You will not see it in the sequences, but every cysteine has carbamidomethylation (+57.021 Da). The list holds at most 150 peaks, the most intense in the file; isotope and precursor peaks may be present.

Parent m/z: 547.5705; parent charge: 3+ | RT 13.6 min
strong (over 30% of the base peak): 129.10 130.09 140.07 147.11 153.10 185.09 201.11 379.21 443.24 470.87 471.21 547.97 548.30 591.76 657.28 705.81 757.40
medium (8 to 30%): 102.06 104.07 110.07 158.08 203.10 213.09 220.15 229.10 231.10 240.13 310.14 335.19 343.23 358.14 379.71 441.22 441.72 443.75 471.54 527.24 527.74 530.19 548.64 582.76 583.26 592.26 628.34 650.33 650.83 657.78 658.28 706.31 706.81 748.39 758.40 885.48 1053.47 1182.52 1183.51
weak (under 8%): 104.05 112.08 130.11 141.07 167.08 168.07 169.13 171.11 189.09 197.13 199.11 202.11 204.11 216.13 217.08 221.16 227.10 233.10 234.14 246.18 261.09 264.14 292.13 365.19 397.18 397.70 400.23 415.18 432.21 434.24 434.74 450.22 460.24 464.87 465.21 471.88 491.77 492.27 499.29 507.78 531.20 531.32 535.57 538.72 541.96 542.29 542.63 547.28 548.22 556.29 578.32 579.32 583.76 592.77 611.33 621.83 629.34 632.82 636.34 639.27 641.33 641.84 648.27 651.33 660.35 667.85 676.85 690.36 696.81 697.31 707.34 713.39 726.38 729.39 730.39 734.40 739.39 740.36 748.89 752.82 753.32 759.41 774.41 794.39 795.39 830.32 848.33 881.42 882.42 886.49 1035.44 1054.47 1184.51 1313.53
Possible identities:
#1 ETPMEGDSSEKDTSK 0.99
Modified residues: none | Calculated mass: 1639.6883 Da | Cleavages seen: 11 of 14 | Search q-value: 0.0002 | From protein: Uncharacterized protein (AXG93_3556s1030, A0A176WJB8) | Taxon: Marchantia polymorpha | Neutral mass: 1639.690 Da
Ions assigned:
ion	m/z
a1	102.06
immonium M	104.05
y1-H2O	129.10
y1-NH3	130.09
y1-H2O M+1	130.11
y1	147.11
a2	203.10
a2 M+1	204.11
b2-H2O	213.09
y2-H2O	216.13
b2	231.10
y2	234.14
b3-H2O	310.14
y3	335.19
PME internal	358.14
y7²⁺	397.70
y4-H2O	432.21
y8²⁺	441.22
y8²⁺ M+1	441.72
y4	450.22
y13³⁺	470.87
y13³⁺ M+1	471.21
y13³⁺ M+2	471.54
y13³⁺ M+3	471.88
y10²⁺	527.24
y10²⁺ M+1	527.74
PMEGD internal	530.19
y5	578.32
y5 M+1	579.32
y11-H2O²⁺	582.76
y11-H2O²⁺ M+1	583.26
y11-H2O²⁺ M+2	583.76
y11²⁺	591.76
y11²⁺ M+1	592.26
y11²⁺ M+2	592.77
y12-H2O²⁺	648.27
y12²⁺	657.28
y12²⁺ M+1	657.78
y12²⁺ M+2	658.28
y13-H2O²⁺	696.81
y13-H2O²⁺ M+1	697.31
y13²⁺	705.81
y13²⁺ M+1	706.31
y13²⁺ M+2	706.81
y7	794.39
y7 M+1	795.39
y8	881.42
y8 M+1	882.42
y10	1053.47
y10 M+1	1054.47
y11	1182.52
Apparently also in the isolation window: KRDVEEKPESTPVK (3+), giving y2 246.18, y3 343.23, b3 400.23, y5 531.32, b5 628.34, b7 885.48

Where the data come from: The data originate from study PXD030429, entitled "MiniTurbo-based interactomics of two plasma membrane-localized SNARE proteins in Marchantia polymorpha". Taxon: Marchantia polymorpha. Cleavage enzyme: trypsin. MS/MS on Q Exactive, fragmentation by HCD.